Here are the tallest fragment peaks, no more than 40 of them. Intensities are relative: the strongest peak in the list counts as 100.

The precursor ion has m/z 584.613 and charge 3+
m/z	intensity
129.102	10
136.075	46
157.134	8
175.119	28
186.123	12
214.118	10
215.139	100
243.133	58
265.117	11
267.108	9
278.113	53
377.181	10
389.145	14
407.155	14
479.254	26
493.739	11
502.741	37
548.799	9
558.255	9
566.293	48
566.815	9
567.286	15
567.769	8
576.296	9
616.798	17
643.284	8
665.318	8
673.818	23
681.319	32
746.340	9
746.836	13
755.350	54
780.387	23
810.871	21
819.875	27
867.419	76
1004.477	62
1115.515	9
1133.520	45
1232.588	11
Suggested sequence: IEYNVEHSVDYVER (confident)
Modifications: none
Matched intensity: 88%
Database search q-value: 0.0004
From protein: Syntaxin-1B (Stx1b, P61264)
Observed mass: 1750.817 Da
Peak assignments:
129.102	10	?
136.075	46	imm Y
157.134	8	?
175.119	28	y1
186.123	12	NV-CO internal
214.118	10	NV internal
215.139	100	a2
243.133	58	b2
265.117	11	?
267.108	9	EH internal
278.113	53	YN internal
377.181	10	YNV internal
389.145	14	EYN-H2O internal
407.155	14	EYN internal
479.254	26	?
493.739	11	y8-H2O++
502.741	37	y8++
548.799	9	?
558.255	9	y9-H2O++
566.293	48	y4
566.815	9	?
567.286	15	?
567.769	8	?
576.296	9	?
616.798	17	y10++
643.284	8	?
665.318	8	?
673.818	23	y11++
681.319	32	y5
746.340	9	y12-H2O++
746.836	13	y12-NH3++
755.350	54	y12++
780.387	23	y6
810.871	21	y13-H2O++
819.875	27	y13++
867.419	76	y7
1004.477	62	y8
1115.515	9	y9-H2O
1133.520	45	y9
1232.588	11	y10

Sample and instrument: Derived from Mus musculus. Protein digestion was performed with trypsin. Spectra were recorded on Q Exactive using HCD fragmentation.